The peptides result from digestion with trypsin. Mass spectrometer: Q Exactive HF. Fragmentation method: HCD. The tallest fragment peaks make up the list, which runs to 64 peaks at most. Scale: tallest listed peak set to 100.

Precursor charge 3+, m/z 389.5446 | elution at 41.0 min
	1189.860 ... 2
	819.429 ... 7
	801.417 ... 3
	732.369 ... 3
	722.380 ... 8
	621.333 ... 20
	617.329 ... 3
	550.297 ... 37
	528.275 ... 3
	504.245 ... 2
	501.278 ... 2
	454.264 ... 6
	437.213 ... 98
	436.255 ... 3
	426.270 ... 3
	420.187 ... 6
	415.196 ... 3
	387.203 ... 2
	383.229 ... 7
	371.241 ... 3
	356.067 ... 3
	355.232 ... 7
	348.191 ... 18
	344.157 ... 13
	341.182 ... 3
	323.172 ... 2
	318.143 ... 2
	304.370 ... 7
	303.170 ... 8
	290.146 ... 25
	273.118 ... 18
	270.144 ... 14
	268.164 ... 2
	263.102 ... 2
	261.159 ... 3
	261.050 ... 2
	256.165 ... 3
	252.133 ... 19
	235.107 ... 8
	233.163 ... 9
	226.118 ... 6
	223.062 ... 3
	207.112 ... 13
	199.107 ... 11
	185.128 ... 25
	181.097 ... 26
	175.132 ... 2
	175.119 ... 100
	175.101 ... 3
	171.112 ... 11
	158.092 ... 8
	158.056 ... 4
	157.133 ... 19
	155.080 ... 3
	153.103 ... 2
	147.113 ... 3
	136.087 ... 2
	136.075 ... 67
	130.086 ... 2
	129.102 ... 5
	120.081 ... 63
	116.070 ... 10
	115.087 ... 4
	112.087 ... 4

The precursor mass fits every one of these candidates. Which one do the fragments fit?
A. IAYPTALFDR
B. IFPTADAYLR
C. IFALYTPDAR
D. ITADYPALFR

It is A, IAYPTALFDR. How many b and y ions does each candidate match? 10 for A, 2 for B, 3 for C and 2 for D.

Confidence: 0.99
Marked peaks: y1 = 175.119, y2 = 290.146, y3 = 437.213, y4 = 550.297, y5 = 621.333, y6 = 722.380, y7 = 819.429, b2 = 185.128, b3 = 348.191, b6 = 617.329, y1-NH3 = 158.092, y2-NH3 = 273.118, y3-NH3 = 420.187, y7-H2O = 801.417, b5-H2O = 528.275, a2 = 157.133, internal PT-CO = 171.112, internal PT-H2O = 181.097, internal PT = 199.107, internal AY-CO = 207.112, internal LF-CO = 233.163, internal AY = 235.107, internal PTA-H2O = 252.133, internal LF = 261.159, internal FD = 263.102, internal PTA = 270.144, internal PTAL = 383.229, immonium R-NH3 = 112.087, immonium F = 120.081, immonium Y = 136.075